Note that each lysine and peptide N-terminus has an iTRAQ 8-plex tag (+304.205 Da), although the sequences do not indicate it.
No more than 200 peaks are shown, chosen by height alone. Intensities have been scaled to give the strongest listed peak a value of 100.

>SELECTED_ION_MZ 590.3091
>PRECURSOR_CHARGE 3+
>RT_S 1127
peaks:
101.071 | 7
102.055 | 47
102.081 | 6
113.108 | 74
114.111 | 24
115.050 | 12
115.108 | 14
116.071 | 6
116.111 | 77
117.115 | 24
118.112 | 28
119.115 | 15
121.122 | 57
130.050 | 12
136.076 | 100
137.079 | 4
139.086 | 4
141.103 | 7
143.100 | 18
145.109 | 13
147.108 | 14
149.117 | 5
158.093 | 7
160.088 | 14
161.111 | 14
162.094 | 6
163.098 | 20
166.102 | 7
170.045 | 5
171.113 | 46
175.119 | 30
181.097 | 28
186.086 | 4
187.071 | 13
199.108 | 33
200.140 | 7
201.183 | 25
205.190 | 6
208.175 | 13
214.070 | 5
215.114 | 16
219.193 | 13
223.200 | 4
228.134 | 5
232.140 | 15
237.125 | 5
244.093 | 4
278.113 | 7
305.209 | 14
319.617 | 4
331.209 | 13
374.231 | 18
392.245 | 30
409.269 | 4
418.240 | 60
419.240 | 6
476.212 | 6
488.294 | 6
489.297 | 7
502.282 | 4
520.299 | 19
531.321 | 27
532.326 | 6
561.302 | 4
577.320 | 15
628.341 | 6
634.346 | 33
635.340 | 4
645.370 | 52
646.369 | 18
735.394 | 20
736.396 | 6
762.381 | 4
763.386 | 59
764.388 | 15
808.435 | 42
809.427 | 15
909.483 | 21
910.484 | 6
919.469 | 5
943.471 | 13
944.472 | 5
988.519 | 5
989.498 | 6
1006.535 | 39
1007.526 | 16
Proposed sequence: SQGGEPTYNISVGR (prob. 99%)
Molecular formula: C68[13C]7H121N22[15N]O26
Calculated monoisotopic mass: 1767.9058 Da
Error: -0.2 ppm
Explained intensity: 79%
Bonds covered: 13 of 13
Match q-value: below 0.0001
Species: Acanthochromis polyacanthus
Neutral mass: 1767.905 Da
Residues whose order the peaks leave open: none
Explained peaks: immonium Q 101.071, immonium E 102.055, reporter ion 113.108, reporter ion 114.111, internal-GG 115.050, reporter ion 115.108, reporter ion 116.111, reporter ion 117.115, reporter ion 118.112, reporter ion 119.115, reporter ion 121.122, immonium Y 136.076, immonium Y isotope 137.079, y(1)-NH3 158.093, internal-PT-CO 171.113, y(1) 175.119, internal-PT-H2O 181.097, internal-QG 186.086, internal-GE 187.071, internal-PT 199.108, internal-NI-CO 200.140, y(2)-NH3 215.114, internal-NI 228.134, y(2) 232.140, internal-GGE 244.093, internal-YN 278.113, y(3) 331.209, b(1) 392.245, y(4) 418.240, y(4) isotope 419.240, internal-PTYN 476.212, b(2)-H2O 502.282, b(2) 520.299, y(5) 531.321, y(5) isotope 532.326, b(3) 577.320, y(6)-NH3 628.341, b(4) 634.346, y(6) 645.370, y(6) isotope 646.369, a(5) 735.394, a(5) isotope 736.396, b(5) 763.386, b(5) isotope 764.388, y(7) 808.435, y(8) 909.483, y(8) isotope 910.484, b(7)-H2O 943.471, b(7)-H2O isotope 944.472, y(9)-H2O 988.519, y(9)-NH3 989.498, y(9) 1006.535

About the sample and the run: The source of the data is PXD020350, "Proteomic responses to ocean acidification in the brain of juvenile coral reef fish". Material from Acanthochromis polyacanthus was analysed. Sample conditions: material: whole brain; time: juvenile, 5 weeks old; extract: protein, tryptic peptides, SCX fractionated; mixed channels: control and elevated CO2 (short-term, long-term, inter-generational) for sensitive and tolerant parental phenotypes. The proteins were cleaved with trypsin. The instrument used was Q Exactive HF.